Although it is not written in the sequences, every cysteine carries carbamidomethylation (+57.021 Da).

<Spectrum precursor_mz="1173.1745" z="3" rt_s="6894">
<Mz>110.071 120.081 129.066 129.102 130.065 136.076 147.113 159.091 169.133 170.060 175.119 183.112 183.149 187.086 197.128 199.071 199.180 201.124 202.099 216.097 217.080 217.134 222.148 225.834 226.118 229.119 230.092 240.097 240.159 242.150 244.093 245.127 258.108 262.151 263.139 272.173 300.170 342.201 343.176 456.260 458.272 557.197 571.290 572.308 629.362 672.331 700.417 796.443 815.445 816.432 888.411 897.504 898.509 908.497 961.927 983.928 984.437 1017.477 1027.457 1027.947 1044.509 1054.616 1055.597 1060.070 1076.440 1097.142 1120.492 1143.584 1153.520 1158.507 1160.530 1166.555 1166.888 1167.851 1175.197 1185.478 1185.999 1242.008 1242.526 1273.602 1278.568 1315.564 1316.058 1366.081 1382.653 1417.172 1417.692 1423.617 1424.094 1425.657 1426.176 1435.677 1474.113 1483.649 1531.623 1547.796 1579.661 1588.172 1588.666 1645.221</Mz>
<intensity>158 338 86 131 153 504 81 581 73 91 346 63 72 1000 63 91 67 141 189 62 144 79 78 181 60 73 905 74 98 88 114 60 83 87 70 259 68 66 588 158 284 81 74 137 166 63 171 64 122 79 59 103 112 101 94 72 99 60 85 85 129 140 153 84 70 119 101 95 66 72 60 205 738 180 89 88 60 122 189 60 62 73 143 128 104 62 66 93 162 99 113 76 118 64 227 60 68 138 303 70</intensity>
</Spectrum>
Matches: {"(+43.01)-WILDTDTFNEWMNEEDYEVNDDKNPVSR": 0.85}
Elemental formula: C152H217N39O56S; Monoisotopic mass: 3516.5052 Da; Explained intensity: 52%; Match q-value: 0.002; Taxon: Homo sapiens; Neutral mass: 3516.502 Da; Residues whose order the peaks leave open: N9-E10, N13-D16, Y17-E18, N20-D21, P25-V26
Ion assignments:
- imm F, 120.081
- imm Y, 136.076
- imm W, 159.091
- int(PV-CO), 169.133
- y1, 175.119
- int(PV), 197.128
- int(DT-H2O), 199.071
- int(LD-CO), 201.124
- a1, 202.099
- int(NE-CO), 216.097
- int(DT), 217.080
- int(LD), 229.119
- b1, 230.092
- int(NE), 244.093
- y2-NH3, 245.127
- y2, 262.151
- y6-NH3++, 342.201
- b2, 343.176
- b3, 456.260
- y4, 458.272
- b4, 571.290
- y5, 572.308
- b5, 672.331
- y6, 700.417
- y7, 815.445
- b7, 888.411
- y16++, 961.927
- b8-H2O, 1017.477
- y17++, 1027.457
- y9, 1044.509
- y18++, 1120.492
- y10, 1143.584
- y20++, 1242.008
- b10, 1278.568
- y21++, 1315.564
- y21++ M+1, 1316.058
- y22++, 1366.081
- y12-H2O, 1417.692
- y23++, 1423.617
- y12, 1435.677
- y24++, 1474.113
- y25++, 1531.623
- y26-NH3++, 1579.661
- y26++, 1588.172
- y26++ M+1, 1588.666

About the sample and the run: Biological source: Homo sapiens. Sample details: strain: Expi293F; material: purified recombinant PBAF complex bound to acetylated nucleosome; treatment: DSS cross-linking with ADP-BeF3. Enzyme: trypsin. Note that the data were acquired on Q Exactive with HCD fragmentation.